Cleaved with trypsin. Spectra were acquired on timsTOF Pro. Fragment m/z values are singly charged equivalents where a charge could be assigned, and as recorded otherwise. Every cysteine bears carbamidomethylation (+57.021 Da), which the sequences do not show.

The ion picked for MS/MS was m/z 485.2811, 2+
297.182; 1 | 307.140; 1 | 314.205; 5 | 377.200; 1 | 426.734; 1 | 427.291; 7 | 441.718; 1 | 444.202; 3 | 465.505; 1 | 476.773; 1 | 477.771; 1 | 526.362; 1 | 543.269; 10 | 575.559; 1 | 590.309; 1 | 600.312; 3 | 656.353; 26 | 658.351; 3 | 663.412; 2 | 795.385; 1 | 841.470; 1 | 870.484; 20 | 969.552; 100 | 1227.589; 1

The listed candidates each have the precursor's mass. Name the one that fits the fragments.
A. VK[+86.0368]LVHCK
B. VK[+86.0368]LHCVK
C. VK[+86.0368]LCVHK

A. Totals of matched b and y ions: 9 for A, 5 for B and 5 for C.

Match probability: 90%
Peak annotations: 297.18: b2-NH3, 307.14: y2, 314.21: b2, 427.29: b3, 444.20: y3, 476.77: precursor-NH3(2+), 526.36: b4, 543.27: y4, 656.35: y5, 663.41: b5, 870.48: y6, 969.55: precursor